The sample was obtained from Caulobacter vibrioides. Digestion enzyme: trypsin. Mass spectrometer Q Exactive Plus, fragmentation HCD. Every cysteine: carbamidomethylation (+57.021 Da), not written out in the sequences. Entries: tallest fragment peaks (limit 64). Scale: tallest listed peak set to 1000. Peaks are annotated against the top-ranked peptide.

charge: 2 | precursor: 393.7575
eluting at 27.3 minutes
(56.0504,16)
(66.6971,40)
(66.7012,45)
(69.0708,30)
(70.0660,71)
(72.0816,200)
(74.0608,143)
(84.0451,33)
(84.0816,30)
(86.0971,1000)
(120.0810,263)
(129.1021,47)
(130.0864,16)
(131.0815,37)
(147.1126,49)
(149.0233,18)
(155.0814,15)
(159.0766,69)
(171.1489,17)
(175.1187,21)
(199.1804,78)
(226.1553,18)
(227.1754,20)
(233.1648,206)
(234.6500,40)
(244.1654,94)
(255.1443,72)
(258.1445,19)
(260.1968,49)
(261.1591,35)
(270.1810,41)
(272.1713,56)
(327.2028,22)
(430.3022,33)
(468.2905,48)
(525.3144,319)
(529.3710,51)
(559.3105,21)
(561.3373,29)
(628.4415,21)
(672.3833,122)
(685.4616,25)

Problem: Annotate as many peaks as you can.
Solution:
  72.0816 imm V
  74.0608 a_1
  84.0816 imm K-NH3
  86.0971 imm L/I
  129.1021 y_1-H2O
  130.0864 y_1-NH3
  131.0815 a_2
  147.1126 y_1
  159.0766 b_2
  258.1445 b_3
  260.1968 y_2
  270.1810 internal VVA
  327.2028 internal GVVA
  430.3022 y_4
  529.3710 y_5
  628.4415 y_6
  685.4616 y_7

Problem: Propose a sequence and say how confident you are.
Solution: TGVVAVLK
How sure: 0.99

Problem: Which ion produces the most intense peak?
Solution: The ion observed at m/z 86.0971 is imm L/I. It represents the immonium ion of leucine or isoleucine.

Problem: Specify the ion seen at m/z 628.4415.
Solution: Ion: y_6. m/z: 628.4415. Corresponds to the last 6 residues (VVAVLK), charge 1+.